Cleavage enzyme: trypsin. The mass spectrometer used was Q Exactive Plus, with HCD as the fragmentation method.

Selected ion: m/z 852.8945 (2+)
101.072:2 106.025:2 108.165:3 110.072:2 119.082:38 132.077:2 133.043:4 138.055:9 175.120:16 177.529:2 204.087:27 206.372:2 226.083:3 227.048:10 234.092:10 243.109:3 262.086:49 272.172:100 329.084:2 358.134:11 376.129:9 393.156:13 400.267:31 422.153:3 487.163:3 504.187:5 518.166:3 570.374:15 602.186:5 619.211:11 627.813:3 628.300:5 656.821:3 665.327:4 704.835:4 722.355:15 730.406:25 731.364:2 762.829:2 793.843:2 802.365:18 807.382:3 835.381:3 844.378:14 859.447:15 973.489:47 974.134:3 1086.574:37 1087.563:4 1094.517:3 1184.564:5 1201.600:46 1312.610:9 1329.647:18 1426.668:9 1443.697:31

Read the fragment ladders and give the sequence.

Precursor at m/z 852.8945 and 2+, hence neutral mass 1703.774 Da.

y ions read from the C-terminal end; the starting point is water plus a proton (19.018):
y1 175.120: +156.102 = R
y2 272.172: +97.052 = P
y3 400.267: +128.095 = K
y5 570.374: +170.107 = possibly A + V, or G + L/I
y6 730.406: +160.032 = C(+57.02)
y7 859.447: +129.041 = E
y8 973.489: +114.042 = N
y9 1086.574: +113.085 = L/I
y10 1201.600: +115.026 = D
y11 1329.647: +128.047 = Q
y12 1443.697: +114.050 = N
From the last y ion up to MH+: 261.08 = possibly C(+57.02) + T, or M(+15.99) + N

b ladder as read from the N-terminus, with a proton (1.007) as the base:
b2 262.086: +261.079 = possibly C(+57.02) + T, or M(+15.99) + N
b3 376.129: +114.043 = N
b4 504.187: +128.058 = Q
b5 619.211: +115.024 = D

That gives [gap 261.079]NQDLNEC[Carbamidomethyl][gap 170.107]KPR; these steps do not settle the rest. L = Leu or Ile.

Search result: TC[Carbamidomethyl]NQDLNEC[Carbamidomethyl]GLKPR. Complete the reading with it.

TC[Carbamidomethyl] accounts for the 261.079 gap (calc. 261.078).
GL accounts for the 170.107 gap (calc. 170.106).
Its calculated mass is 1703.772 Da, and the precursor gives 1703.774.

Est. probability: 99%
Fragment assignments:
y1 175.120
y2 272.172
y3 400.267
y5 570.374
y6 730.406
y7 859.447
y8 973.489
y9 1086.574
y10 1201.600
y11 1329.647
y11++ 665.327
y12 1443.697
y12++ 722.355
y13++ 802.365
b2 262.086
b3 376.129
b4 504.187
b5 619.211
y10-NH3 1184.564
y11-NH3++ 656.821
y12-NH3 1426.668
b4-NH3 487.163
b5-NH3 602.186
a2 234.092
parent-NH3++ 844.378
internal NQ 243.109
internal NQD 358.134
internal C[Carbamidomethyl]NQD 518.166
imm(Q) 101.072
imm(C(cam)) 133.043